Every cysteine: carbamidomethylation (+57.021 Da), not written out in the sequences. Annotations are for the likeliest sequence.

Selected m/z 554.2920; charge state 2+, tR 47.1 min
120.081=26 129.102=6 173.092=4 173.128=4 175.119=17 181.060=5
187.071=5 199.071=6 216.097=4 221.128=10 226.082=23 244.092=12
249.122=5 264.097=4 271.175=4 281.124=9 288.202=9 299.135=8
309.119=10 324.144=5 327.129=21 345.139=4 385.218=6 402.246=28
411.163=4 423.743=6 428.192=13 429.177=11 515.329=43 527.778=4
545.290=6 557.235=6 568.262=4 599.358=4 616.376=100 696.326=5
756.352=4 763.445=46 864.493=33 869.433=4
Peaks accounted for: 120.081: immonium F | 175.119: y1 | 216.097: a2 | 221.128: internal TF-28 | 226.082: b2-18 | 244.092: b2 | 249.122: internal TF | 271.175: y2-17 | 288.202: y2 | 327.129: b3-18 | 345.139: b3 | 385.218: y3-17 | 402.246: y3 | 423.743: y7-18^2+ | 515.329: y4 | 545.290: prec-18^2+ | 616.376: y5 | 763.445: y6 | 864.493: y7
Leading candidate: Q[Deamidated]NTFTLNLR (confidence 85%); else QN[Deamidated]TFTLNLR (confidence 10%)
The fragments leave the site open.
Modifications: deamidation on Q1
From protein: B-cell receptor CD22 (CD22, P20273)
Residues: 289-297
Protein's organism: Homo sapiens
Observed mass: 1106.569 Da

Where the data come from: Species of origin: Homo sapiens. Digestion of the proteins employed trypsin. The fragments were produced by HCD.